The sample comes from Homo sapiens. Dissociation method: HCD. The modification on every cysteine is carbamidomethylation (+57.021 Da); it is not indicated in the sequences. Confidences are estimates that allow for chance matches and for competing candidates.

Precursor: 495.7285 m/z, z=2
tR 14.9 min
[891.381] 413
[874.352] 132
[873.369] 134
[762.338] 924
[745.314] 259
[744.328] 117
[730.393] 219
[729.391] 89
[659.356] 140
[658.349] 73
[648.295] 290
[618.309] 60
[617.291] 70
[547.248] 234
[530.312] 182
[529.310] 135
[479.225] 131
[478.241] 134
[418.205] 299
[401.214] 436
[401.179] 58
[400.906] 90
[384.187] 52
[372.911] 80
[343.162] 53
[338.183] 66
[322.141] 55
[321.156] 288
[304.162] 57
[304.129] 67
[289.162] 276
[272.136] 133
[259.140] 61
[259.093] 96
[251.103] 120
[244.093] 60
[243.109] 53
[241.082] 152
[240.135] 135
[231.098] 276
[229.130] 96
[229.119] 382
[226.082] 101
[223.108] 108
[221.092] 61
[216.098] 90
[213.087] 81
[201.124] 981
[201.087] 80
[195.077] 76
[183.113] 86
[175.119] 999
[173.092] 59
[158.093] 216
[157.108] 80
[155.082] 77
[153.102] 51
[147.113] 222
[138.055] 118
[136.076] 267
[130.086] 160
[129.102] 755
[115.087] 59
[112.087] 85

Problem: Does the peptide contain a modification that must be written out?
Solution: No.

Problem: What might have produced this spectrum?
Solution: VENTEENR
Match confidence: 99%

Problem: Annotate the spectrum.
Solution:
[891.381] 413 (y7)
[874.352] 132 (y7-NH3)
[873.369] 134 (y7-H2O)
[762.338] 924 (y6)
[745.314] 259 (y6-NH3)
[744.328] 117 (y6-H2O)
[730.393] 219 (none)
[729.391] 89 (none)
[659.356] 140 (none)
[658.349] 73 (none)
[648.295] 290 (y5)
[618.309] 60 (none)
[617.291] 70 (none)
[547.248] 234 (y4)
[530.312] 182 (none)
[529.310] 135 (none)
[479.225] 131 (none)
[478.241] 134 (none)
[418.205] 299 (y3)
[401.214] 436 (none)
[401.179] 58 (y3-NH3)
[400.906] 90 (none)
[384.187] 52 (none)
[372.911] 80 (none)
[343.162] 53 (b3)
[338.183] 66 (none)
[322.141] 55 (none)
[321.156] 288 (none)
[304.162] 57 (none)
[304.129] 67 (none)
[289.162] 276 (y2)
[272.136] 133 (y2-NH3)
[259.140] 61 (none)
[259.093] 96 (internal EE)
[251.103] 120 (none)
[244.093] 60 (internal EN)
[243.109] 53 (none)
[241.082] 152 (internal EE-H2O)
[240.135] 135 (none)
[231.098] 276 (internal TE)
[229.130] 96 (none)
[229.119] 382 (b2)
[226.082] 101 (internal EN-H2O)
[223.108] 108 (none)
[221.092] 61 (none)
[216.098] 90 (internal NT)
[213.087] 81 (internal TE-H2O)
[201.124] 981 (a2)
[201.087] 80 (none)
[195.077] 76 (none)
[183.113] 86 (none)
[175.119] 999 (y1)
[173.092] 59 (none)
[158.093] 216 (y1-NH3)
[157.108] 80 (y1-H2O)
[155.082] 77 (none)
[153.102] 51 (none)
[147.113] 222 (none)
[138.055] 118 (none)
[136.076] 267 (none)
[130.086] 160 (none)
[129.102] 755 (none)
[115.087] 59 (none)
[112.087] 85 (Imm-R-NH3)

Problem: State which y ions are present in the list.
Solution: y1, y2, y3, y4, y5, y6 and y7.